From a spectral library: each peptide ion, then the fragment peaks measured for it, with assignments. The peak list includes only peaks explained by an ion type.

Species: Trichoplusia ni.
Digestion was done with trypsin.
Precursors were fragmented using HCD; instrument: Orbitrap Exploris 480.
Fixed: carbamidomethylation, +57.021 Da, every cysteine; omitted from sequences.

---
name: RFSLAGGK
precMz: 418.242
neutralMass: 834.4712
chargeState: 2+
mzs: [120.081, 129.102, 130.086, 147.113, 186.123, 187.107, 201.123, 204.134, 261.155, 287.150, 288.168, 332.193, 391.208, 409.236, 409.730, 476.297, 487.264, 504.293, 532.307, 547.335, 558.302, 575.330, 604.357, 615.322, 632.351, 661.379, 672.345, 679.376, 689.372]
intensities: [55, 999, 481, 529, 187, 97, 81, 317, 350, 35, 67, 136, 72, 79, 196, 158, 58, 362, 53, 325, 40, 292, 162, 68, 403, 331, 39, 50, 565]
ann: ["imm(F)", "y1-H2O", "y1-NH3", "y1", "y2-H2O", "y2-NH3", "SL internal", "y2", "y3", "b2-NH3", "b5++", "y4", "b3", "parent-H2O++", "parent-NH3++", "a4", "b4-NH3", "b4", "y6", "a5", "b5-NH3", "b5", "a6", "b6-NH3", "b6", "a7", "b7-NH3", "y7", "b7"]
Certainty: firm, 99%

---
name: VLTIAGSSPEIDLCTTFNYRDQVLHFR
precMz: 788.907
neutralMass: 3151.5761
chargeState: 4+
mzs: [120.081, 129.066, 133.043, 136.076, 175.119, 185.092, 185.129, 185.165, 187.144, 199.108, 201.123, 213.160, 215.139, 227.102, 229.118, 286.176, 296.197, 314.135, 314.207, 340.186, 399.261, 409.281, 455.214, 498.328, 572.331, 674.349, 711.404, 747.885, 798.408, 799.459, 808.730, 840.425, 848.931, 920.430, 928.947, 937.495, 955.511, 976.973, 985.488, 1034.496, 1043.002, 1091.040, 1099.544, 1164.065, 1183.620, 1212.591, 1256.107, 1299.624, 1328.134, 1363.654]
intensities: [109, 46, 114, 76, 101, 55, 52, 423, 452, 119, 75, 379, 249, 290, 82, 69, 302, 68, 275, 83, 73, 94, 182, 45, 47, 102, 112, 167, 277, 91, 346, 43, 624, 112, 999, 65, 56, 58, 544, 89, 891, 50, 448, 182, 46, 615, 97, 50, 109, 133]
ann: ["imm(F)", "AG internal", "imm(C(cam))", "imm(Y)", "y1", "SP internal", "IA internal", "a2", "LT-CO internal", "PE-CO internal", "ID-CO internal", "b2", "LT internal", "PE internal", "ID internal", "TIA internal", "b3-H2O", "SPE internal", "b3", "PEI internal", "LTIA internal", "b4-H2O", "PEID internal", "b5", "y4", "y10++", "b8-H2O", "y11++", "y12++", "y6", "y19+++", "y13-NH3++", "y13++", "y14-NH3++", "y14++", "b10-H2O", "b10", "y15-NH3++", "y15++", "y16-NH3++", "y16++", "y17-NH3++", "y17++", "y18++", "b12", "y19++", "y20++", "y21++", "y22++", "y23++"]
Certainty: good, 90%

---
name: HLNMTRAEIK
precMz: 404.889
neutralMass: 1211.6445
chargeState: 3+
mzs: [129.102, 130.086, 147.113, 218.096, 223.155, 228.134, 242.186, 246.091, 251.150, 260.197, 347.182, 365.192, 377.194, 412.712, 424.736, 458.235, 460.276, 468.230, 468.726, 473.246, 477.234, 481.757, 496.234, 503.238, 533.776, 538.300, 599.350, 700.402, 717.428, 848.465, 925.466, 945.488, 953.461, 962.509]
intensities: [567, 540, 507, 20, 523, 43, 40, 19, 412, 266, 97, 68, 115, 76, 23, 23, 29, 60, 40, 23, 999, 152, 30, 21, 114, 177, 23, 24, 70, 72, 52, 20, 157, 70]
ann: ["y1-H2O", "y1-NH3", "y1", "NM-CO internal", "a2", "LN internal", "y2-H2O", "NM internal", "b2", "y2", "b3-H2O", "b3", "b6++", "b7++", "y7++", "TRAE internal", "y4", "b8-H2O++", "b8-NH3++", "y8-NH3++", "b8++", "y8++", "b4", "NMTR internal", "b9++", "y9++", "y5-NH3", "y6-NH3", "y6", "y7", "a8", "y8-NH3", "b8", "y8"]
Certainty: firm, 99%

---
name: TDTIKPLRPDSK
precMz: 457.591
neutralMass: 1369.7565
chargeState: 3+
mzs: [129.102, 130.086, 147.113, 175.071, 189.087, 199.071, 203.066, 216.134, 217.082, 234.145, 242.187, 300.119, 318.130, 367.246, 385.570, 397.729, 406.735, 423.911, 446.224, 451.589, 462.271, 470.782, 527.326, 560.312, 569.317, 577.849, 579.325, 602.330, 635.361, 715.411, 794.454, 812.463, 922.553, 940.558]
intensities: [999, 88, 134, 51, 225, 41, 44, 38, 316, 377, 41, 96, 100, 28, 29, 31, 142, 41, 27, 40, 43, 173, 36, 74, 62, 100, 282, 26, 105, 41, 80, 772, 35, 157]
ann: ["y1-H2O", "y1-NH3", "y1", "DS-CO internal", "a2", "b2-H2O", "DS internal", "y2-H2O", "b2", "y2", "IK internal", "b3-H2O", "b3", "PLR internal", "y10+++", "y7-H2O++", "y7++", "y11+++", "y4", "parent-H2O+++", "y8-NH3++", "y8++", "y9++", "b10-H2O++", "b10++", "y10++", "PLRPD internal", "y5", "y11++", "y6", "y7-H2O", "y7", "y8-H2O", "y8"]
Certainty: firm, 99%

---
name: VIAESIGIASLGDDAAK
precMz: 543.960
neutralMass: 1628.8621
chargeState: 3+
mzs: [129.102, 130.086, 131.082, 143.118, 147.113, 159.076, 171.113, 173.092, 185.128, 185.165, 201.087, 201.123, 213.159, 218.150, 258.145, 270.108, 288.083, 288.119, 289.187, 329.183, 359.121, 404.214, 482.263, 500.270, 519.241, 576.262, 652.366, 670.376, 689.346, 776.379, 829.409, 847.414, 999.504, 1017.522, 1217.633]
intensities: [129, 74, 56, 103, 194, 95, 63, 52, 60, 626, 144, 116, 336, 162, 67, 197, 81, 158, 161, 47, 120, 177, 92, 69, 122, 999, 124, 186, 341, 570, 88, 486, 81, 173, 52]
ann: ["y1-H2O", "y1-NH3", "AS-CO internal", "IG-CO internal", "y1", "AS internal", "IG internal", "AE-CO internal", "IA internal", "a2", "AE internal", "y2-NH3", "b2", "y2", "SIG internal", "AES-H2O internal", "GDD internal", "AES internal", "y3", "GIAS internal", "GDDA internal", "y4", "b5-H2O", "b5", "y5", "y6", "b7-H2O", "b7", "y7", "y8", "y9-H2O", "y9", "y11-H2O", "y11", "y13"]
Certainty: firm, 99%